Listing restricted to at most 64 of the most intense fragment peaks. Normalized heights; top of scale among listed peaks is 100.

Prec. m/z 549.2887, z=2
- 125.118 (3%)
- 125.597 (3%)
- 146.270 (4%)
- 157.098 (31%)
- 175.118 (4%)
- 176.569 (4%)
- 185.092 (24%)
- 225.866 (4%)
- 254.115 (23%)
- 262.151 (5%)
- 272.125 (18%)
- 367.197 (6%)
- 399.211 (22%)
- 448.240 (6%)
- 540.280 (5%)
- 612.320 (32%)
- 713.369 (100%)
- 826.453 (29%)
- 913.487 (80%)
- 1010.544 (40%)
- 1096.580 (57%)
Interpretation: SPSLTNVHSR
ID confidence: 0.99
PTMs: none; Formula: C45H76N16O16; Theoretical neutral mass: 1096.5625 Da; Error: +0.3 ppm; Share of listed intensity explained: 85%; Cleavages seen: 8 of 9; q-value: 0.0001; From protein: Ecotropic viral integration site 5 ortholog isoform X1 (LOC113495583, A0A7E5VPF0); Position in protein: 69-78; Organism: Trichoplusia ni
Ions assigned: 157.098: a2, 175.118: y1, 185.092: b2, 254.115: b3-H2O, 262.151: y2, 272.125: b3, 367.197: b4-H2O, 399.211: y3, 448.240: y8-H2O++, 540.280: p-H2O++, 612.320: y5, 713.369: y6, 826.453: y7, 913.487: y8, 1010.544: y9

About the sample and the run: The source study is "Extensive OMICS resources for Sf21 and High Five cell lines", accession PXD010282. The study's record names Spodoptera frugiperda and Trichoplusia ni. Sample details: strain: High Five; material: cells; extract: tryptic peptides, high pH reversed-phase prefractionated; method: MaxQuant Andromeda peak list, HCD FTMS. Proteins were cut into peptides with trypsin. Peaks come from MaxQuant's processed lists, in which most multiply charged fragments are given as 1+.